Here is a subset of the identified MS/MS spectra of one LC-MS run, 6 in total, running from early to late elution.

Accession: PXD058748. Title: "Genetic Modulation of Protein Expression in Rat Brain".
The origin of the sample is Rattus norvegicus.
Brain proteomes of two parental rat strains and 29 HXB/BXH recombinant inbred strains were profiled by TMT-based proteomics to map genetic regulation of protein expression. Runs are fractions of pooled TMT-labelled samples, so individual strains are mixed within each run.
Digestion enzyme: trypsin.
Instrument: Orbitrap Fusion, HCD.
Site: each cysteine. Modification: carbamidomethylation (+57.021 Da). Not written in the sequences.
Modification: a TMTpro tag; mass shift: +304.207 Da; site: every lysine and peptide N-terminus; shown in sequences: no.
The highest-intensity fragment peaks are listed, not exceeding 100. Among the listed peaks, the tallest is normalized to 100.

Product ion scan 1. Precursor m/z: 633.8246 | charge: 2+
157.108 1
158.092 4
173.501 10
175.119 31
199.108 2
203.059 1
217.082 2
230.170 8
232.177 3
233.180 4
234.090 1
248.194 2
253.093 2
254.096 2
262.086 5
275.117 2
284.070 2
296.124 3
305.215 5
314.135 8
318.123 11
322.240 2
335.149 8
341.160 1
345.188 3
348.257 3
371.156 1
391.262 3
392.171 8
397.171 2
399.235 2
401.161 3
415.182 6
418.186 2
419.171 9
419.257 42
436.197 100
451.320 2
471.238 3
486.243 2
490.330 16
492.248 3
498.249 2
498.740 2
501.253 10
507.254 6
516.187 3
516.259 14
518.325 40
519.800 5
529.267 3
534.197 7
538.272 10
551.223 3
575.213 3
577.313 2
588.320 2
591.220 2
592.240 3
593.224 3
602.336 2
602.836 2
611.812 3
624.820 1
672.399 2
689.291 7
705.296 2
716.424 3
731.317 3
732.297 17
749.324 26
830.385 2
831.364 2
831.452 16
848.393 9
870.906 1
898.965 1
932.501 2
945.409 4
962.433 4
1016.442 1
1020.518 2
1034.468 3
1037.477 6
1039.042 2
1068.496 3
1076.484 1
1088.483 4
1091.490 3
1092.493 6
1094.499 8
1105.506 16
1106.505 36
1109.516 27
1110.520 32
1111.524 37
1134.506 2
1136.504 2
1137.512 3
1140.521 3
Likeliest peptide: NVPTDTCR
Assignment confidence: 99%
Modifications: only the fixed ones
Bonds covered: 6 of 7
Source protein: E3 ubiquitin-protein ligase RNF34 (Rnf34, Q6AYH3)
Assignments: [(157.108, "y1-H2O"), (158.092, "y1-NH3"), (175.119, "y1"), (199.108, "int(PT)"), (217.082, "int(TD)"), (234.090, "int(TC-CO)"), (262.086, "int(TC)"), (296.124, "int(PTD-H2O)"), (305.215, "tag ion"), (314.135, "int(PTD)"), (318.123, "y2-NH3"), (335.149, "y2"), (391.262, "a1"), (415.182, "int(PTDT)"), (418.186, "y3-H2O"), (419.171, "y3-NH3"), (419.257, "b1"), (436.197, "y3"), (490.330, "a2"), (518.325, "b2"), (534.197, "y4-NH3"), (551.223, "y4"), (575.213, "int(PTDTC)"), (624.820, "parent-H2O++"), (716.424, "b4"), (731.317, "y6-H2O"), (732.297, "y6-NH3"), (749.324, "y6"), (830.385, "y7-H2O"), (831.364, "y7-NH3"), (831.452, "b5"), (848.393, "y7"), (932.501, "b6")]

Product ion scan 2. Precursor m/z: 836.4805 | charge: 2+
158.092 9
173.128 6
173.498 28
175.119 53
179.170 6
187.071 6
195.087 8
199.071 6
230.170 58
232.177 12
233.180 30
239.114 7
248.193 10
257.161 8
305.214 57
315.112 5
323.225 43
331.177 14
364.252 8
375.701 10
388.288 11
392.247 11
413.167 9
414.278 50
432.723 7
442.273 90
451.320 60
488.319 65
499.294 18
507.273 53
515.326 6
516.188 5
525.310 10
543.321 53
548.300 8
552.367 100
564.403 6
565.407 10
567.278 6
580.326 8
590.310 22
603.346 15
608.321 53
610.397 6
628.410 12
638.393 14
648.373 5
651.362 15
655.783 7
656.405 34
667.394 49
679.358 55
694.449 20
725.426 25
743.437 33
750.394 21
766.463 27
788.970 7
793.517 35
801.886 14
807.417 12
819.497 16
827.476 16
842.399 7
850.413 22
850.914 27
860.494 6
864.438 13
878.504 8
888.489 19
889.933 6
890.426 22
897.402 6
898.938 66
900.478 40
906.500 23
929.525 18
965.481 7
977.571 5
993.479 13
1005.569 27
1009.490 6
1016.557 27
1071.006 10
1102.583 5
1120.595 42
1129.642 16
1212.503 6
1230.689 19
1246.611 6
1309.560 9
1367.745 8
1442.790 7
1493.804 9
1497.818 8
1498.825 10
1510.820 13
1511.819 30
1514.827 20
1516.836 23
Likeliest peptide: HTLSYVDTK
Assignment confidence: 99%
Modifications: only the fixed ones
Bonds covered: 8 of 8
Source protein: Succinate dehydrogenase [ubiquinone] flavoprotein subunit, mitochondrial (Sdha, Q920L2)
Assignments: [(305.214, "tag ion"), (414.278, "a1"), (442.273, "b1"), (451.320, "y1"), (515.326, "a2"), (525.310, "b2-H2O"), (543.321, "b2"), (552.367, "y2"), (628.410, "a3"), (638.393, "b3-H2O"), (656.405, "b3"), (667.394, "y3"), (725.426, "b4-H2O"), (743.437, "b4"), (766.463, "y4"), (827.476, "parent-H2O++"), (878.504, "a5"), (888.489, "b5-H2O"), (906.500, "b5"), (929.525, "y5"), (977.571, "a6"), (1005.569, "b6"), (1016.557, "y6"), (1102.583, "b7-H2O"), (1120.595, "b7"), (1129.642, "y7"), (1230.689, "y8")]

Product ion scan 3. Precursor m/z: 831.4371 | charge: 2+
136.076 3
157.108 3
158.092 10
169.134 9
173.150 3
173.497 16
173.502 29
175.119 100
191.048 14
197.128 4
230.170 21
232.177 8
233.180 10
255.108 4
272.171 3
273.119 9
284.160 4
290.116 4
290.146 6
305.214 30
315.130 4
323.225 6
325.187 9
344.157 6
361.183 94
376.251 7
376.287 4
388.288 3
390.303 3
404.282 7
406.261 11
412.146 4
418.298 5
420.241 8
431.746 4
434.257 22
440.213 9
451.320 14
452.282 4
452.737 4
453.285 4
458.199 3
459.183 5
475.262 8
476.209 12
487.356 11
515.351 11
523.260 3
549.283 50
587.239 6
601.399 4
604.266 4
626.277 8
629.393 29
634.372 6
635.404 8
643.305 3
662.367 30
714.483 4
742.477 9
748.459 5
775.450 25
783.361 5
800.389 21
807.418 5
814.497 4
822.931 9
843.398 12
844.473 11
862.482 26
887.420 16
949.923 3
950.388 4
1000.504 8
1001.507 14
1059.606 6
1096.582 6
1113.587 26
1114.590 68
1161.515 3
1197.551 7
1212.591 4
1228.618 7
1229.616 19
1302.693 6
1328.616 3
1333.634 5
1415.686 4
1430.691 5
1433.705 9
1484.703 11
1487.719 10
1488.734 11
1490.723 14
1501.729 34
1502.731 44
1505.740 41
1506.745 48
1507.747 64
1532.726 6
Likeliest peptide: EDLLSPVQDADR
Assignment confidence: 99%
Modifications: only the fixed ones
Bonds covered: 10 of 11
Source protein: SLIT and NTRK-like family, member 5 (Slitrk5, M0R9U3)
Assignments: [(157.108, "y1-H2O"), (158.092, "y1-NH3"), (175.119, "y1"), (273.119, "y2-NH3"), (284.160, "int(SPV)"), (290.146, "y2"), (305.214, "tag ion"), (315.130, "int(QDA)"), (325.187, "int(PVQ)"), (344.157, "y3-NH3"), (361.183, "y3"), (406.261, "a1"), (434.257, "b1"), (440.213, "int(PVQD)"), (458.199, "y4-H2O"), (459.183, "y4-NH3"), (476.209, "y4"), (549.283, "b2"), (587.239, "y5-NH3"), (604.266, "y5"), (626.277, "int(PVQDAD)"), (634.372, "a3"), (662.367, "b3"), (775.450, "b4"), (783.361, "y7-NH3"), (800.389, "y7"), (844.473, "b5-H2O"), (862.482, "b5"), (887.420, "y8"), (1000.504, "y9"), (1113.587, "y10"), (1228.618, "y11")]

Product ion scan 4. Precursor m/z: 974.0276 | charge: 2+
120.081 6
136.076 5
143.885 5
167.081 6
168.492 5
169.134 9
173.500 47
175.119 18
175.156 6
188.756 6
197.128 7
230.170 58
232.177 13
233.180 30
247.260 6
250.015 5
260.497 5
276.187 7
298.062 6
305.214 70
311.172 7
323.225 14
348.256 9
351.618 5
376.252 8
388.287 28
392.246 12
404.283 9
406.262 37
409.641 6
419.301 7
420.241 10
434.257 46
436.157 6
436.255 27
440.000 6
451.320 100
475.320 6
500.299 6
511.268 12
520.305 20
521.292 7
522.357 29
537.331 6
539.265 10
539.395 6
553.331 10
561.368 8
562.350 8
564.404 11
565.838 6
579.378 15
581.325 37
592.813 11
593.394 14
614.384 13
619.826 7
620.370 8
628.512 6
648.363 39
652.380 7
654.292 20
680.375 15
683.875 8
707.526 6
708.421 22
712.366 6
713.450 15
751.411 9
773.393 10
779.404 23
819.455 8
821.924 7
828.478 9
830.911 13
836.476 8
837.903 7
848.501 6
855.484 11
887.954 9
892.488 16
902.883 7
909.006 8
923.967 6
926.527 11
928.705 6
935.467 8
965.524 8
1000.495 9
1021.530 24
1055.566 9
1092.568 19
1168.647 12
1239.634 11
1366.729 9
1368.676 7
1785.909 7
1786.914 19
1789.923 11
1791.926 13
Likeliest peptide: TNQMLEAFEQK
Assignment confidence: 99%
Modifications: only the fixed ones
Bonds covered: 10 of 10
Assignments: [(120.081, "imm. F"), (305.214, "tag ion"), (406.262, "b1"), (451.320, "y1"), (520.305, "b2"), (561.368, "y2-H2O"), (562.350, "y2-NH3"), (579.378, "y2"), (620.370, "a3"), (648.363, "b3"), (708.421, "y3"), (751.411, "a4"), (779.404, "b4"), (855.484, "y4"), (892.488, "b5"), (926.527, "y5"), (1021.530, "b6"), (1055.566, "y6"), (1092.568, "b7"), (1168.647, "y7"), (1239.634, "b8"), (1368.676, "b9")]

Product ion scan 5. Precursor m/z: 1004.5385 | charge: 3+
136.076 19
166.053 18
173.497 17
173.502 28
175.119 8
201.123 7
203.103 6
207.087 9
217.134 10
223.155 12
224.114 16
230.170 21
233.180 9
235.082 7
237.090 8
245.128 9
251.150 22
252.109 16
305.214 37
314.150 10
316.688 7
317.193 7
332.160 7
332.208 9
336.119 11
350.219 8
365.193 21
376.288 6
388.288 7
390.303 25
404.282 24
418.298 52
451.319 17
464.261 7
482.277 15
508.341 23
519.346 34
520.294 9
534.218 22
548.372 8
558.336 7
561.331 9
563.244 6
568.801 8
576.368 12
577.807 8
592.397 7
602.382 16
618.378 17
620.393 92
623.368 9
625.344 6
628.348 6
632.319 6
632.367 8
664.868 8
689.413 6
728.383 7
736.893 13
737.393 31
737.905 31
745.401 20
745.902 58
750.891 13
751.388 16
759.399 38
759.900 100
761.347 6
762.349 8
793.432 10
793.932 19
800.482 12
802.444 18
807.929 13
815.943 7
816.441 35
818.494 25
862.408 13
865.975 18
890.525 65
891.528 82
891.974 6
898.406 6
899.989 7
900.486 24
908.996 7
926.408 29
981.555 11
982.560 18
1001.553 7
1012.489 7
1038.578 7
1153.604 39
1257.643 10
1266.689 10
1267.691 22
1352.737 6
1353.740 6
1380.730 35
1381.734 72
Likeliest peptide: LTTPTYGDLNHLVSLTM[+15.9949]SGITTSLR
Assignment confidence: 99%
Modifications: oxidation on M17
Bonds covered: 13 of 24
Source protein: Tubulin beta chain (Tubb1, A6KL34)
Assignments: [(136.076, "imm. Y"), (175.119, "y1"), (305.214, "tag ion"), (336.119, "int(YGD)"), (350.219, "int(HLV)"), (365.193, "int(LNH)"), (390.303, "a1"), (418.298, "b1"), (464.261, "int(NHLV)"), (519.346, "b2"), (534.218, "int(PTYGD)"), (592.397, "a3"), (602.382, "b3-H2O"), (620.393, "b3"), (750.891, "b11-NH3++"), (751.388, "b11-NH3++ M+1"), (759.399, "b11++"), (800.482, "b5-H2O"), (807.929, "y15-NH3++"), (815.943, "b12++"), (816.441, "y15++"), (818.494, "b5"), (899.989, "b14-H2O++"), (900.486, "b14-NH3++"), (908.996, "b14++"), (981.555, "b6"), (1038.578, "b7"), (1153.604, "b8"), (1266.689, "b9"), (1352.737, "a10"), (1353.740, "a10 M+1"), (1380.730, "b10"), (1381.734, "y13")]

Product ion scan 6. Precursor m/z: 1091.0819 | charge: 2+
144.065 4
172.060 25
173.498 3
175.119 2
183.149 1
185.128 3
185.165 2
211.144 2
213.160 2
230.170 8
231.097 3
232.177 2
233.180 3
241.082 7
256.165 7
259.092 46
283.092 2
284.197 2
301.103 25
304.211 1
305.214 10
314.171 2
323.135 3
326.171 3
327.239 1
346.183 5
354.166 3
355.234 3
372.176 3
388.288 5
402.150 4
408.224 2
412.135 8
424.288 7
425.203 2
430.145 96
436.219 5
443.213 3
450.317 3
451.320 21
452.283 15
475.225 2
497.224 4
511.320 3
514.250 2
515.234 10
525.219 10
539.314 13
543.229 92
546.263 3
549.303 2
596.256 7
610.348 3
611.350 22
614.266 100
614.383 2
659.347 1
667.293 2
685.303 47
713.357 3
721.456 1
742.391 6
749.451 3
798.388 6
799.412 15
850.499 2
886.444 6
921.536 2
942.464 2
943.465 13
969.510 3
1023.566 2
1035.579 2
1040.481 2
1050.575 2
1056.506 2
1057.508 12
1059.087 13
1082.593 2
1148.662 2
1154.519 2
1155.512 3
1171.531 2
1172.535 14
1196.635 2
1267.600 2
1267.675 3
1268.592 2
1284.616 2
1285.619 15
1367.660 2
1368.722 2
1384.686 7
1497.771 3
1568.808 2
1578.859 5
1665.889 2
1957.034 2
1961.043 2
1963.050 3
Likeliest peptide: FSPLTANLM[+15.9949]NLLAENGR
Assignment confidence: 90%
Modifications: oxidation on M9
Bonds covered: 12 of 16
Assignments: [(175.119, "y1"), (305.214, "tag ion"), (346.183, "y3"), (424.288, "a1"), (452.283, "b1"), (475.225, "y4"), (511.320, "a2"), (539.314, "b2"), (546.263, "y5"), (659.347, "y6"), (721.456, "a4"), (749.451, "b4"), (850.499, "b5"), (921.536, "b6"), (969.510, "y9-CH4SO"), (1035.579, "b7"), (1059.087, "parent-CH4SO++"), (1082.593, "y10-CH4SO"), (1148.662, "b8"), (1196.635, "y11-CH4SO"), (1267.675, "y12-CH4SO"), (1368.722, "y13-CH4SO"), (1578.859, "y15-CH4SO"), (1665.889, "y16-CH4SO")]